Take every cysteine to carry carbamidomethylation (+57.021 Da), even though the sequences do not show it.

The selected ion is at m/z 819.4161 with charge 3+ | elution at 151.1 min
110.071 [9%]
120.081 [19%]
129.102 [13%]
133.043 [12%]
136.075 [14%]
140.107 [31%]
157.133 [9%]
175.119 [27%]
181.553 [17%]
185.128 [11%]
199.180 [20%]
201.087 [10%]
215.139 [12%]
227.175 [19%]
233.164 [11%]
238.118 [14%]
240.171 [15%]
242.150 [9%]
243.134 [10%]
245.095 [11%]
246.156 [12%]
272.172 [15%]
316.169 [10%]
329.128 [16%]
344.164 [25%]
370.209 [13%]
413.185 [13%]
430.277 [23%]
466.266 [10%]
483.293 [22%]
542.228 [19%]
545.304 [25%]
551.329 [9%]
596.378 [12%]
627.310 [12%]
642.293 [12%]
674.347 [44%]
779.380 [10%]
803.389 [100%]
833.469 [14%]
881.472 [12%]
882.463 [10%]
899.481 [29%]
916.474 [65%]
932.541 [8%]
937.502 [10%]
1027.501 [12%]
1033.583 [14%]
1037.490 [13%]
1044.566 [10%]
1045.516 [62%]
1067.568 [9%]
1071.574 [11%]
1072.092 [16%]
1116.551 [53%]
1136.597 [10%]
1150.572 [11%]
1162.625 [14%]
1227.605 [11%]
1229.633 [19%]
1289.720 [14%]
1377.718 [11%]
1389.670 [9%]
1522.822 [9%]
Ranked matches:
1. IIANALSSEPACLAEIEEDK(+56.03)AR: fairly high, 90%
Formula: C104H174N28O38S
Precursor mass error: +0.0 ppm
Share of listed intensity explained: 63%
Neutral mass: 2455.226 Da
Order taken from the database: A3-A5, S7-E9, P10-A11
Fragment assignments: y1 = 175.119, y2 = 246.156, y3 = 430.277, y4 = 545.304, y5 = 674.347, y6 = 803.389, y7 = 916.474, y8 = 1045.516, y9 = 1116.551, y10 = 1229.633, y11 = 1389.670, y13^2+ = 779.380, b2 = 227.175, b5 = 483.293, b6 = 596.378, b9 = 899.481, b11 = 1067.568, b12 = 1227.605, y8-18 = 1027.501, b5-17 = 466.266, b9-18 = 881.472, b9-17 = 882.463, a2 = 199.180, internal IA-28 = 157.133, internal IA = 185.128, internal AE = 201.087, internal EI-28 = 215.139, internal EI = 243.134, internal PAC = 329.128, internal IANA = 370.209, internal PACLAE = 642.293, imm C(cam) = 133.043

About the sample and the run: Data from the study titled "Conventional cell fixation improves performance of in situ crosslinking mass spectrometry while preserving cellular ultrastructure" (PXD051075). The study covers Escherichia coli and Homo sapiens. The sample: strain: A549; material: cells; treatment: no fixation; dose: 1 mM labeling reagent; time: 30 min labeling; medium: Ham's F-12K with 10% FBS. Digestion of the proteins employed trypsin. Instrument: Orbitrap Eclipse (fragmentation by HCD).